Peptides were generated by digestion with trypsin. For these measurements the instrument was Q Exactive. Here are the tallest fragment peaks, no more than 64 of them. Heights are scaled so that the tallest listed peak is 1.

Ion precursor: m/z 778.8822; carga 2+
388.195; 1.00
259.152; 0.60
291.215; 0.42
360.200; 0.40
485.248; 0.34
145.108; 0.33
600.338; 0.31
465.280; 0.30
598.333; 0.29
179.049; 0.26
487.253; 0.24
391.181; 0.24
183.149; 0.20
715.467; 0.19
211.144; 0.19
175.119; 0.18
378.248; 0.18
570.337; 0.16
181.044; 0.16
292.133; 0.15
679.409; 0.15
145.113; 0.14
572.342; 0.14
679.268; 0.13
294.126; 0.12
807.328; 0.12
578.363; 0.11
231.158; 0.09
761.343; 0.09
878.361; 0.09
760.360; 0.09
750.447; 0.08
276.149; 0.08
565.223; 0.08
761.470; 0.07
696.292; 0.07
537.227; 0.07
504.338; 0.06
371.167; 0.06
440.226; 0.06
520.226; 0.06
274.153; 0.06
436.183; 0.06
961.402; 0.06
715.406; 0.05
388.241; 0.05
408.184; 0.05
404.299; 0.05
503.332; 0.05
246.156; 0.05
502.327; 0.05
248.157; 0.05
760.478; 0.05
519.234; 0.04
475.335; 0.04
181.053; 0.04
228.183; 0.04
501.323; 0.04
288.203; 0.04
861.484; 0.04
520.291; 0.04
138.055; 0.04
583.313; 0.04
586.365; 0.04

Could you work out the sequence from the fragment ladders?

Precursor record: m/z 778.8822 | charge 2+ | neutral mass 1555.750 Da.

y series, read from the C-terminus, starting from water plus a proton (19.018):
y1 291.215: +272.197 = K(+144.10)
y2 378.248: +87.033 = S
y3 465.280: +87.032 = S
y4 578.363: +113.083 = L/I
y5 679.409: +101.046 = T
y6 750.447: +71.038 = A
Final y -> MH+: 806.31 = a gap that this step does not resolve

The b series goes from the N-terminus, and its starting value is a proton (1.007):
b1 276.149: +275.142 = M with the terminal +144.10
b2 436.183: +160.034 = C(+57.02)
b3 565.223: +129.040 = E
b4 679.268: +114.045 = N
b5 807.328: +128.060 = Q
b6 878.361: +71.033 = A

The assignment is (itraq4)-MC(cam)ENQATISSK(itraq4), and calculation gives its mass as 1555.758 Da. The steps do not tell L from I, so the letters chosen there are not shown by the ladders.

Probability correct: 99%
Assignments: 145.108 whole tag | 248.157 a1 | 276.149 b1 | 291.215 y1 | 378.248 y2 | 408.184 a2 | 436.183 b2 | 465.280 y3 | 537.227 a3 | 565.223 b3 | 578.363 y4 | 679.268 b4 | 679.409 y5 | 750.447 y6 | 807.328 b5 | 861.484 y7-NH3 | 878.361 b6 | 961.402 b7-H2O